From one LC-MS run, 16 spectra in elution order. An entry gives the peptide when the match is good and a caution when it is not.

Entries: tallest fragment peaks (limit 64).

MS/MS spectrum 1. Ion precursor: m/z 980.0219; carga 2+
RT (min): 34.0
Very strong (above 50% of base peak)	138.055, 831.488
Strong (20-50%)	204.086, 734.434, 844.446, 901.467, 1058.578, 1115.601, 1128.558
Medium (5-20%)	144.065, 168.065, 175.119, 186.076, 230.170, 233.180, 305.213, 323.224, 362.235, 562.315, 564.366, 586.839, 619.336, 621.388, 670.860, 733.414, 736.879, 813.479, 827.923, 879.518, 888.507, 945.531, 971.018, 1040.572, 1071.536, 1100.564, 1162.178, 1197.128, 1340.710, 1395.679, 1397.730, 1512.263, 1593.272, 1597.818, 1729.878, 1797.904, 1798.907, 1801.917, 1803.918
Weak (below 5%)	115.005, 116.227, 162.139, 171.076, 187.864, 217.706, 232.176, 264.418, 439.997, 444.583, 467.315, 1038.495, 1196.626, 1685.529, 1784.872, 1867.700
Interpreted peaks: y2+ +P(+15.99)K(+304.21) = 564.366 | y3+ +G = 621.388 | y4+ +P(+15.99) = 734.434 | y5+ +P = 831.488 | y6+ +G = 888.507 | y7+ +G = 945.531 | y8+ +P(+15.99) = 1058.578 | y9+ +G = 1115.601 | y11+ +PQ = 1340.710 | y11++ = 670.860 | y12+ +G = 1397.730 | y14+ +P(+15.99)S = 1597.818 | b1+ +(+304.21)-G = 362.235 | b3+ +P(+15.99)S = 562.315 | b4+ +G = 619.336 | b6+ +PQ = 844.446 | b7+ +G = 901.467 | b9+ +P(+15.99)G = 1071.536 | b10+ +G = 1128.558 | b13+ +PP(+15.99)G = 1395.679 | a10+ = 1100.564 | precursor-H2O++ = 971.018 | internal GP(+15.99) = 171.076 | intact tag = 305.213
Top hit: (+304.21)-GP(+15.99)SGPQGP(+15.99)GGPP(+15.99)GP(+15.99)K(+304.21)
Assignment confidence: favoured

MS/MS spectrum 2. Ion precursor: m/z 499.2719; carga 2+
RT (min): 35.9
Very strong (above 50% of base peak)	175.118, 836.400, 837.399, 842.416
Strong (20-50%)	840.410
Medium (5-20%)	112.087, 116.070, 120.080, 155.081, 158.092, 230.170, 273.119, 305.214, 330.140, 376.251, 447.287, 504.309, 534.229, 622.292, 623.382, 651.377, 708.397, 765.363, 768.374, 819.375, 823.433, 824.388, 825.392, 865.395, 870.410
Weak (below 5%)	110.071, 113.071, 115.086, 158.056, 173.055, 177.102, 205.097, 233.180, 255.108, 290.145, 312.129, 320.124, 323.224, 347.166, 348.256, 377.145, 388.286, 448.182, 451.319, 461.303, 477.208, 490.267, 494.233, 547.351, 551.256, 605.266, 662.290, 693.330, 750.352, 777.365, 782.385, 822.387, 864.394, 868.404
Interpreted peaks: y1+ +R = 175.118 | y2+ +D = 290.145 | y3+ +G = 347.166 | y4+ +F = 494.233 | y5+ +G = 551.256 | y6+ +A = 622.292 | b1+ +(+304.21)-A = 376.251 | b2+ +A = 447.287 | b3+ +G = 504.309 | b4+ +F = 651.377 | b5+ +G = 708.397 | y1-NH3+ = 158.092 | y2-NH3+ = 273.119 | y3-NH3+ = 330.140 | y4-NH3+ = 477.208 | y5-NH3+ = 534.229 | y6-NH3+ = 605.266 | a1+ = 348.256 | a4+ = 623.382 | precursor-H2O++ = 490.267 | internal FGD = 320.124 | internal GFGD = 377.145 | R-NH3 immonium = 112.087 | F immonium = 120.080 | intact tag = 305.214
Top hit: (+304.21)-AAGFGDR
Assignment confidence: secure
Molecular formula: C37[13C]7H69N11[15N]2O13 | Theoretical neutral mass: 996.5313 Da

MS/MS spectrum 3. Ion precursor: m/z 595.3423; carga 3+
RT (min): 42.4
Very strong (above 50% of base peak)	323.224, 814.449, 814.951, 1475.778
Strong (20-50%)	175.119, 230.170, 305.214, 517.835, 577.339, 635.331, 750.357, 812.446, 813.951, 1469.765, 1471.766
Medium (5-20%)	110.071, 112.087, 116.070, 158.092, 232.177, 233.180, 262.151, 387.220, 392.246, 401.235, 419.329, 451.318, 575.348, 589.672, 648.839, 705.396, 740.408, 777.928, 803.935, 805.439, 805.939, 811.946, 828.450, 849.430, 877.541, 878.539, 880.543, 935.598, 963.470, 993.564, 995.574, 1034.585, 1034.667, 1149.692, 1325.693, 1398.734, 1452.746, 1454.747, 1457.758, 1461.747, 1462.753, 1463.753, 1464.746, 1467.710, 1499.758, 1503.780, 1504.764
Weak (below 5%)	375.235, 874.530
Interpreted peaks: no ion series assigned
Top hit: unidentified

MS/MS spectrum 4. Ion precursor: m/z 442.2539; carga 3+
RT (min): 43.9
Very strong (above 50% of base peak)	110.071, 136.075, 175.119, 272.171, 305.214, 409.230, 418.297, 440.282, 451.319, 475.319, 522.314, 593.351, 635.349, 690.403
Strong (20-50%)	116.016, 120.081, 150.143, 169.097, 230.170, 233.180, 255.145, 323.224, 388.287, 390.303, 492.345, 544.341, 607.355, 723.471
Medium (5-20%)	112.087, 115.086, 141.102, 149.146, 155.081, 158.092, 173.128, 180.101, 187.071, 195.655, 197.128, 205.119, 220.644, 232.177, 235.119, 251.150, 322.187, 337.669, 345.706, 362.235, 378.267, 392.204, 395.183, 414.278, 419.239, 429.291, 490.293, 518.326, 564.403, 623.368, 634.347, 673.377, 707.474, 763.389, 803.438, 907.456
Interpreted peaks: y1+ +R = 175.119 | y2+ +P = 272.171 | y3+ +H = 409.230 | y3++ = 205.119 | y4+ +I = 522.314 | y5+ +A = 593.351 | y6+ +P = 690.403 | y6++ = 345.706 | y8+ +GC(+57.02) = 907.456 | b1+ +(+304.21)-L = 418.297 | b2+ +G = 475.319 | b3+ +C(+57.02) = 635.349 | b5+ +PA = 803.438 | y1-NH3+ = 158.092 | y2-NH3+ = 255.145 | y3-NH3+ = 392.204 | y6-NH3+ = 673.377 | a1+ = 390.303 | a3+ = 607.355 | internal PA-CO = 141.102 | internal PA = 169.097 | internal HP = 235.119 | internal IH = 251.150 | internal AIH = 322.187 | internal PAIH = 419.239 | H immonium = 110.071 | R-NH3 immonium = 112.087 | intact tag = 305.214
Top hit: (+304.21)-LGC(+57.02)PAIHPR
Assignment confidence: secure
Molecular formula: C52[13C]7H98N16[15N]2O14S | Theoretical neutral mass: 1323.7406 Da

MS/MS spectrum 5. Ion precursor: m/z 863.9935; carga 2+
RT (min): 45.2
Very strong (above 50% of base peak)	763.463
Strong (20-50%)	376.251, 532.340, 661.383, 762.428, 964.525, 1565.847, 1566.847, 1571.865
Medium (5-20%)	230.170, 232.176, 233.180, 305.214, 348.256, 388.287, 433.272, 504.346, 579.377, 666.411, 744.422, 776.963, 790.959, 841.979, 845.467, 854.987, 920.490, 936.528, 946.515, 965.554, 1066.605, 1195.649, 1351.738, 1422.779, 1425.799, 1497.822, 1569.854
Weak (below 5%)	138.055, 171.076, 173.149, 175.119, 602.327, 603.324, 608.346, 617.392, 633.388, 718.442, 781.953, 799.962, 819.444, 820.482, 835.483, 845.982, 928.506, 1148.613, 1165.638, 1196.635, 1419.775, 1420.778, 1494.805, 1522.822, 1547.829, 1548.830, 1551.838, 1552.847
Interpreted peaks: y2+ +K(+304.21)Q = 579.377 | y3+ +S = 666.411 | y4+ +P = 763.463 | y6+ +TT = 965.554 | y7+ +T = 1066.605 | y8+ +E = 1195.649 | y10+ +GV = 1351.738 | b1+ +(+304.21)-A = 376.251 | b2+ +G = 433.272 | b3+ +V = 532.340 | b4+ +E = 661.383 | b5+ +T = 762.428 | b7+ +TT = 964.525 | b9+ +PS = 1148.613 | b10++ +K(+304.21) = 790.959 | b5-H2O+ = 744.422 | b6-H2O+ = 845.467 | b7-H2O+ = 946.515 | b10-H2O++ = 781.953 | a1+ = 348.256 | a3+ = 504.346 | a4+ = 633.388 | a7+ = 936.528 | precursor-H2O++ = 854.987 | internal PSK(+304.21) = 617.392 | internal TPSK(+304.21) = 718.442 | intact tag = 305.214
Top hit: (+304.21)-AGVETTTPSK(+304.21)Q
Assignment confidence: secure
Molecular formula: C62[13C]14H129N15[15N]4O25 | Theoretical neutral mass: 1725.9758 Da

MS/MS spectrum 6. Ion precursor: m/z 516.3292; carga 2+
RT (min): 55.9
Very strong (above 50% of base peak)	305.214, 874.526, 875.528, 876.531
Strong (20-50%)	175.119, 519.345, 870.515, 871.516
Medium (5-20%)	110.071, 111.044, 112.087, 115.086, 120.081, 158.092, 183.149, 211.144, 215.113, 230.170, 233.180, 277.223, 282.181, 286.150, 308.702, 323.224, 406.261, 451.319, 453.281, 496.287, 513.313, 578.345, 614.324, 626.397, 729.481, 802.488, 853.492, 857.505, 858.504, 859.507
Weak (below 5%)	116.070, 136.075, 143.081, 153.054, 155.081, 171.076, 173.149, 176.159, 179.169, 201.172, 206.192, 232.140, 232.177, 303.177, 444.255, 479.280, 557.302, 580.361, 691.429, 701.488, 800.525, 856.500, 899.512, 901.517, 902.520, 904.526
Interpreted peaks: y1+ +R = 175.119 | y2+ +G = 232.140 | y3+ +A = 303.177 | y5+ +PI = 513.313 | y6+ +L = 626.397 | b1+ +(+304.21)-T = 406.261 | b2+ +L = 519.345 | b4+ +PI = 729.481 | b5+ +A = 800.525 | y1-NH3+ = 158.092 | y2-NH3+ = 215.113 | y3-NH3+ = 286.150 | y5-NH3+ = 496.287 | a4+ = 701.488 | R-NH3 immonium = 112.087 | intact tag = 305.214
Top hit: (+304.21)-TLPIAGR
Assignment confidence: secure
Molecular formula: C40[13C]7H83N11[15N]2O12 | Theoretical neutral mass: 1030.6460 Da

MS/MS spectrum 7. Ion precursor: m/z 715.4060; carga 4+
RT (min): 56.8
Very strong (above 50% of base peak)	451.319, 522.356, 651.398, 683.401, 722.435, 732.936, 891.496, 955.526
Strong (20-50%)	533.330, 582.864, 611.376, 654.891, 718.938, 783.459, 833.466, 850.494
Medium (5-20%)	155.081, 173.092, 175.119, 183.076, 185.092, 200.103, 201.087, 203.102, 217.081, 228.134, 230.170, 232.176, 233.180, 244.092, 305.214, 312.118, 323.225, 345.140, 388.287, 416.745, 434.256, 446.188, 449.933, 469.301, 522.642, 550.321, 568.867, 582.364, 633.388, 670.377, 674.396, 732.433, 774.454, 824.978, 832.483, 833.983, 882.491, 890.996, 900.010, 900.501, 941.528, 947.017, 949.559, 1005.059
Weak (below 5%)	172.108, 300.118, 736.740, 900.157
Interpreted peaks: y1+ +K(+304.21) = 451.319 | y2+ +A = 522.356 | y3+ +E = 651.398 | y4+ +A = 722.435 | y5+ +Q = 850.494 | y6+ +V = 949.559 | b3++ +(+304.21)-E(+14.02)GK(+304.21) = 469.301 | b4++ +Q = 533.330 | b5++ +V = 582.864 | b6++ +G = 611.376 | b7++ +S = 654.891 | b8++ +G = 683.401 | b9++ +V = 732.936 | b10++ +T = 783.459 | b11++ +T = 833.983 | b12++ +D = 891.496 | b13++ +Q = 955.526 | b14++ +V = 1005.059 | y3-H2O+ = 633.388 | y5-H2O+ = 832.483 | y5-NH3+ = 833.466 | y5-H2O++ = 416.745 | b8-H2O++ = 674.396 | b10-H2O++ = 774.454 | b11-H2O++ = 824.978 | b12-H2O++ = 882.491 | b13-NH3++ = 947.017 | internal QA-CO = 172.108 | internal AE-CO = 173.092 | internal AE-H2O = 183.076 | internal TT-H2O = 185.092 | internal QA = 200.103 | internal AE = 201.087 | internal TT = 203.102 | internal TD = 217.081 | internal QV = 228.134 | internal DQ = 244.092 | internal TDQ = 345.140 | internal TTDQ = 446.188 | intact tag = 305.214
Top hit: (+304.21)-E(+14.02)GK(+304.21)QVGSGVTTDQVQAEAK(+304.21)
Assignment confidence: favoured

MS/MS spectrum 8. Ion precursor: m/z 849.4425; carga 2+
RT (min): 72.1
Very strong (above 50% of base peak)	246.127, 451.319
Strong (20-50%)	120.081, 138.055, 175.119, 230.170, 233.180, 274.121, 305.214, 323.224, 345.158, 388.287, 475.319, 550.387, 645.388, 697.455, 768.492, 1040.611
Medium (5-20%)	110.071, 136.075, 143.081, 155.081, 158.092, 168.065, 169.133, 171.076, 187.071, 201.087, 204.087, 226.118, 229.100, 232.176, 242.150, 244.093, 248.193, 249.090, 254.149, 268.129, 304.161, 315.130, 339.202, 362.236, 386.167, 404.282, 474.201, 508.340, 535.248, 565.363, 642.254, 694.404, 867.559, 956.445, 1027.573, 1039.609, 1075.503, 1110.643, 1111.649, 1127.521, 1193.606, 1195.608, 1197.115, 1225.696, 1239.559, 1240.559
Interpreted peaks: y1+ +K(+304.21) = 451.319 | y2+ +V = 550.387 | y3+ +F = 697.455 | y4+ +A = 768.492 | y5+ +V = 867.559 | y7+ +GD = 1039.609 | y8+ +A = 1110.643 | b2+ +C(+57.02)L = 274.121 | b3+ +A = 345.158 | b4+ +E = 474.201 | b6-NH3+ = 642.254 | a2+ = 246.127 | internal AE = 201.087 | internal EN = 244.093 | internal AEN = 315.130 | internal AENA = 386.167 | F immonium = 120.081 | intact tag = 305.214
Top hit: C(+57.02)LAENAGDVAFVK(+304.21)
Assignment confidence: secure
Molecular formula: C68[13C]7H121N17[15N]2O23S | Theoretical neutral mass: 1696.8779 Da

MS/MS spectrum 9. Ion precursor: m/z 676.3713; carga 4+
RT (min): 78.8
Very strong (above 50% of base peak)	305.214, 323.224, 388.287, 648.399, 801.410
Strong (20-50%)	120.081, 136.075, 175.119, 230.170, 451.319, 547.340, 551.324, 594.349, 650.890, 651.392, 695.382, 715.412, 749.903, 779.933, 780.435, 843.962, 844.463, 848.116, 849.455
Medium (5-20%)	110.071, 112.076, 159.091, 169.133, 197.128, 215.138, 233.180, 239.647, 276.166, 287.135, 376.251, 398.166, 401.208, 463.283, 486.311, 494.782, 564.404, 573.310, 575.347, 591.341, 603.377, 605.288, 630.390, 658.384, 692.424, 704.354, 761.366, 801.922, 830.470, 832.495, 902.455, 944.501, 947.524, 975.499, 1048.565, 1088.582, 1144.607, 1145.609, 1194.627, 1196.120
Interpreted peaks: y1+ +R = 175.119 | y2+ +T = 276.166 | y5+ +AEE = 605.288 | y6+ +V = 704.354 | y7+ +P = 801.410 | y7++ = 401.208 | y8+ +T = 902.455 | b1+ +(+304.21)-A = 376.251 | b3++ +YK(+304.21) = 486.311 | b5++ +SE = 594.349 | b6++ +L = 650.890 | b7++ +E = 715.412 | b8++ +E = 779.933 | b9++ +Q = 843.962 | Y immonium = 136.075 | intact tag = 305.214 | b6++ M+1 = 651.392 | b8++ M+1 = 780.435 | b9++ M+1 = 844.463
Top hit: (+304.21)-AYK(+304.21)SELEEQLTPVAEETR at M+1
Assignment confidence: secure
Molecular formula: C106[13C]14H195N25[15N]4O40 | Theoretical neutral mass: 2700.4467 Da

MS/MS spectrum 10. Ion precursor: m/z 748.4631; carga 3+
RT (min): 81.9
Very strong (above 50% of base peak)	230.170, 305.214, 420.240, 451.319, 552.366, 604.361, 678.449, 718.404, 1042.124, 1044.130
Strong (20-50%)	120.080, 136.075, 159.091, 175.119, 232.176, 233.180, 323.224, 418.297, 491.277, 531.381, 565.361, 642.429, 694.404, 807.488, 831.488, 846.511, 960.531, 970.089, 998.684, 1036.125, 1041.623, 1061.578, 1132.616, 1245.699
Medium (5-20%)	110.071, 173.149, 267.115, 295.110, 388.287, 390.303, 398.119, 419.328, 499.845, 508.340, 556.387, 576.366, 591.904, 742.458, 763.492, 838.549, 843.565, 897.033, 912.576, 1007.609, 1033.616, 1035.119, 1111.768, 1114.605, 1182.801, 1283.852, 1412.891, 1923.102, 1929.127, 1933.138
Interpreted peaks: no ion series assigned
Top hit: none found

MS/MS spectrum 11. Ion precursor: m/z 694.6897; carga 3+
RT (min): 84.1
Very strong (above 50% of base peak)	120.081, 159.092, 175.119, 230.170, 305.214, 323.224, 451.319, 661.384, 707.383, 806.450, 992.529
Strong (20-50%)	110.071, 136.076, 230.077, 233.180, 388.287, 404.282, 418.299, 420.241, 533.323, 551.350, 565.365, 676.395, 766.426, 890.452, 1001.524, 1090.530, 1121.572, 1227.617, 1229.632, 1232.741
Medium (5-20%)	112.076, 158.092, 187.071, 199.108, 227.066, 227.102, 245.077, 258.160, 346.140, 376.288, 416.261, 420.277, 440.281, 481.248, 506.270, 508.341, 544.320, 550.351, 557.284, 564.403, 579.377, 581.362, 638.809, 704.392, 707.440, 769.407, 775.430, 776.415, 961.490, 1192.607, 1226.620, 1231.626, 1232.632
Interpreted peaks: y1+ +R = 175.119 | y4+ +GAI = 416.261 | y5+ +Q = 544.320 | y6+ +Y = 707.383 | y7+ +V = 806.450 | y8+ +W = 992.529 | y9+ +E = 1121.572 | y10+ +A = 1192.607 | b1+ +(+304.21)-N(+0.98) = 420.241 | b2+ +L = 533.323 | b3+ +Q = 661.384 | b4+ +N = 775.430 | b5+ +N(+0.98) = 890.452 | b6+ +A = 961.490 | b7+ +E = 1090.530 | y1-NH3+ = 158.092 | internal N(+0.98)A = 187.071 | internal NN(+0.98) = 230.077 | Y immonium = 136.076 | W immonium = 159.092 | intact tag = 305.214
Top hit: (+304.21)-N(+0.98)LQNN(+0.98)AEWVYQGAIR
Assignment confidence: uncertain
Alternatives: (+304.21)-N(+0.98)LQN(+0.98)NAEWVYQGAIR - uncertain
Localization is not certain.

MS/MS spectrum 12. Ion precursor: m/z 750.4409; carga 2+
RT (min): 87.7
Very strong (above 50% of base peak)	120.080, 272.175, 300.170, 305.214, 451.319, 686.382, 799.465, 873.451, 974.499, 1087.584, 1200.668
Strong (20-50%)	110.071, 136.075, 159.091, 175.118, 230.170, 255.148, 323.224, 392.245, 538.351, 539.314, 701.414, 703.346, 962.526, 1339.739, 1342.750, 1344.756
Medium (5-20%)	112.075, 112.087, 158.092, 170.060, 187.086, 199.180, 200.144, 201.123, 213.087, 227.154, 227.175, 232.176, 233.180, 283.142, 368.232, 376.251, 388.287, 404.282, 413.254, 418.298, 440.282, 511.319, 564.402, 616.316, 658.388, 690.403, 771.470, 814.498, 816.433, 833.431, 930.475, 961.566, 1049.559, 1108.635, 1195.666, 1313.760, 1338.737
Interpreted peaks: y1+ +K(+304.21) = 451.319 | y2+ +S = 538.351 | y3+ +Y = 701.414 | y4+ +L = 814.498 | y5+ +F = 961.566 | y6+ +F = 1108.635 | b1+ +(+304.21)-S = 392.245 | b2+ +F = 539.314 | b3+ +F = 686.382 | b4+ +L = 799.465 | b5+ +Y = 962.526 | b6+ +S = 1049.559 | a2+ = 511.319 | a3+ = 658.388 | a4+ = 771.470 | F immonium = 120.080 | Y immonium = 136.075 | intact tag = 305.214
Top hit: (+304.21)-SFFLYSK(+304.21)
Assignment confidence: secure
Molecular formula: C61[13C]14H112N10[15N]4O17 | Theoretical neutral mass: 1498.8681 Da

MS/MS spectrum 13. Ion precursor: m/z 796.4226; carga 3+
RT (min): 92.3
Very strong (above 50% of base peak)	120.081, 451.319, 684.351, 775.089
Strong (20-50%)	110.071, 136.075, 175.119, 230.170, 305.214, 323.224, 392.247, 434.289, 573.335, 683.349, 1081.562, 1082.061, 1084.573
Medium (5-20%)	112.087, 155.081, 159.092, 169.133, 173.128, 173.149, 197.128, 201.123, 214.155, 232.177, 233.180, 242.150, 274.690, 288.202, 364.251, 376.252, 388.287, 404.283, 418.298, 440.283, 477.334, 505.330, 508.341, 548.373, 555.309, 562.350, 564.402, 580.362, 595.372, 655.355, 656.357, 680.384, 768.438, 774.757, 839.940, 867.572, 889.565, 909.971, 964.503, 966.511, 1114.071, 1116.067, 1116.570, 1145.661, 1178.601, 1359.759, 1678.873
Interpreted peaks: y1+ +R = 175.119 | y4+ +FLK(+304.21) = 867.572 | y4++ = 434.289 | y6+ +YD = 1145.661 | y6++ = 573.335 | y8+ +VD = 1359.759 | y8++ = 680.384 | y11+ +GFD = 1678.873 | y11++ = 839.940 | b1+ +(+304.21)-S = 392.247 | b2+ +L = 505.330 | b3+ +G = 562.350 | b7-CH4SO+ = 964.503 | b9-CH4SO+ = 1178.601 | a1+ = 364.251 | a2+ = 477.334 | precursor-CH4SO+++ = 775.089 | R-NH3 immonium = 112.087 | F immonium = 120.081 | Y immonium = 136.075 | intact tag = 305.214
Top hit: (+304.21)-SLGM(+15.99)GFDVDYDFLK(+304.21)R
Assignment confidence: secure
Molecular formula: C96[13C]14H169N21[15N]4O31S | Theoretical neutral mass: 2386.2488 Da

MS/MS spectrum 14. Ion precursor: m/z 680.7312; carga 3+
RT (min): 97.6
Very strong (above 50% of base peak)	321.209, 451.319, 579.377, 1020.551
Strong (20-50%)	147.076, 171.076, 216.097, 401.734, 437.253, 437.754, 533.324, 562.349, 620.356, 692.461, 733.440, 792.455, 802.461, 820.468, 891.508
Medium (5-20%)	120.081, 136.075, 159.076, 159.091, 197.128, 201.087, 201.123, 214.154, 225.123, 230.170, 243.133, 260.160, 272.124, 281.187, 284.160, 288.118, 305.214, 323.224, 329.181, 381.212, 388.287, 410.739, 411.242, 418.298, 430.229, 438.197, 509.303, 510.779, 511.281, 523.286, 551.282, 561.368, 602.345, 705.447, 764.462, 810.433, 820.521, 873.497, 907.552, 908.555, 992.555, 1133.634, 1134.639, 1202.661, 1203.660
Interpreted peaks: y1+ +K(+304.21) = 451.319 | y2+ +Q = 579.377 | y3+ +L = 692.461 | y4+ +Q = 820.521 | y5+ +S = 907.552 | b1+ +(+304.21)-I = 418.298 | b2+ +D = 533.324 | b3+ +S = 620.356 | b4+ +L = 733.440 | b5+ +S = 820.468 | b6+ +A = 891.508 | b7+ +Q(+0.98) = 1020.551 | b8+ +L = 1133.634 | y2-H2O+ = 561.368 | y2-NH3+ = 562.349 | b3-H2O+ = 602.345 | b5-H2O+ = 802.461 | b6-H2O+ = 873.497 | b9-H2O+ = 1202.661 | a4+ = 705.447 | a7+ = 992.555 | internal SA = 159.076 | internal AQ(+0.98) = 201.087 | internal SL = 201.123 | internal SQ = 216.097 | internal Q(+0.98)L = 243.133 | internal SAQ(+0.98) = 288.118 | internal LSQ = 329.181 | intact tag = 305.214 | y5+ M+1 = 908.555 | b8+ M+1 = 1134.639 | b9-H2O+ M+1 = 1203.660
Top hit: (+304.21)-IDSLSAQ(+0.98)LSQLQK(+304.21)
Assignment confidence: secure
Molecular formula: C77[13C]14H156N18[15N]4O29 | Theoretical neutral mass: 2039.1760 Da

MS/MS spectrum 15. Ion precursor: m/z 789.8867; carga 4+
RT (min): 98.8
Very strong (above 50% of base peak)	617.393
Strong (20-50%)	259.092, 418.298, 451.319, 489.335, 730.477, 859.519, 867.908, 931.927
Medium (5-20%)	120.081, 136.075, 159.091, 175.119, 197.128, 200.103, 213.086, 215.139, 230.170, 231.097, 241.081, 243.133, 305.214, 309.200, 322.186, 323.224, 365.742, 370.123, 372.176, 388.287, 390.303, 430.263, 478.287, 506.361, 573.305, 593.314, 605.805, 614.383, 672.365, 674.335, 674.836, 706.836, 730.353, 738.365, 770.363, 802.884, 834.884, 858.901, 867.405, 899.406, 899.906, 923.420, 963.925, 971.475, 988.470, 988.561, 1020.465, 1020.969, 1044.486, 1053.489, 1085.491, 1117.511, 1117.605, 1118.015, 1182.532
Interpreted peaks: y1+ +R = 175.119 | y2+ +F = 322.186 | y3+ +R = 478.287 | y4+ +D = 593.314 | y12++ = 770.363 | y13++ +E = 834.884 | y14++ +E = 899.406 | y15++ +E = 963.925 | y16++ +L = 1020.465 | b1+ +(+304.21)-I = 418.298 | b2+ +A = 489.335 | b3+ +Q = 617.393 | b4+ +L = 730.477 | b5+ +E = 859.519 | b6+ +E = 988.561 | b7+ +E = 1117.605 | y12-CH4SO++ = 738.365 | y13-CH4SO++ = 802.884 | y14-CH4SO++ = 867.405 | y15-CH4SO++ = 931.927 | y16-CH4SO++ = 988.470 | a1+ = 390.303 | internal AQ = 200.103 | internal LE-CO = 215.139 | internal EE-CO = 231.097 | internal EE-H2O = 241.081 | internal LE = 243.133 | internal EE = 259.092 | internal LEE = 372.176 | F immonium = 120.081 | intact tag = 305.214 | y14-CH4SO++ M+1 = 867.908 | y14++ M+1 = 899.906 | y16++ M+1 = 1020.969
Top hit: (+304.21)-IAQLEEELEEEQSNM(+15.99)ELLN(+0.98)DRFR
Assignment confidence: uncertain
Alternatives: (+304.21)-IAQLEEELEEEQSN(+0.98)M(+15.99)ELLNDRFR - outside chance; (+304.21)-IAQLEEELEEEQ(+0.98)SNM(+15.99)ELLNDRFR - outside chance
Localization is not certain.

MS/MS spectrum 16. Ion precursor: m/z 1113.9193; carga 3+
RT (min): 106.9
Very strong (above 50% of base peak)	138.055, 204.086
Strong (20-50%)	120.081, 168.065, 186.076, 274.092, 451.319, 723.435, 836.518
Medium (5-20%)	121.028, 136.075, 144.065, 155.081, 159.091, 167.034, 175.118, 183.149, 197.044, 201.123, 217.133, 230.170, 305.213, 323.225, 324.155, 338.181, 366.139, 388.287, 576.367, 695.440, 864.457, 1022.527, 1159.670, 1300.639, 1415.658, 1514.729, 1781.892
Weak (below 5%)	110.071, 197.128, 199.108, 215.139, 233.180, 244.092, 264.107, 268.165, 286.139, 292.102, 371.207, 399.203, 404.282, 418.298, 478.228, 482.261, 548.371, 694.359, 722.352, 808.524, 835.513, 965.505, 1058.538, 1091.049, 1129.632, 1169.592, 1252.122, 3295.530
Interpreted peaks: y1+ +R = 175.118 | y2+ +Y = 338.181 | y8+ = 864.457 | y9+ +T = 965.505 | y10+ +G = 1022.527 | y11+ +F = 1169.592 | y12+ +M = 1300.639 | y13+ +D = 1415.658 | y14+ +V = 1514.729 | y17+ +PGI = 1781.892 | y24++ = 1252.122 | b3+ +(+304.21)-GTL = 576.367 | b4+ +F = 723.435 | b5+ +L = 836.518 | b8+ +PPE = 1159.670 | a3+ = 548.371 | a4+ = 695.440 | a5+ = 808.524 | internal PGI = 268.165 | internal PPE = 324.155 | internal PGPF = 399.203 | internal PPEPG = 478.228 | internal PGIVD = 482.261 | F immonium = 120.081 | Y immonium = 136.075 | intact tag = 305.213
Top hit: (+304.21)-GTLFLPPEPGPFPGIVDMFGTGGGLLEYR at M+1
Assignment confidence: secure
Molecular formula: C151[13C]7H237N33[15N]2O42S | Theoretical neutral mass: 3337.7382 Da

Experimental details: Sampled organism(s): Homo sapiens. Digestion enzyme: trypsin. Instrument: Orbitrap Exploris 480, HCD.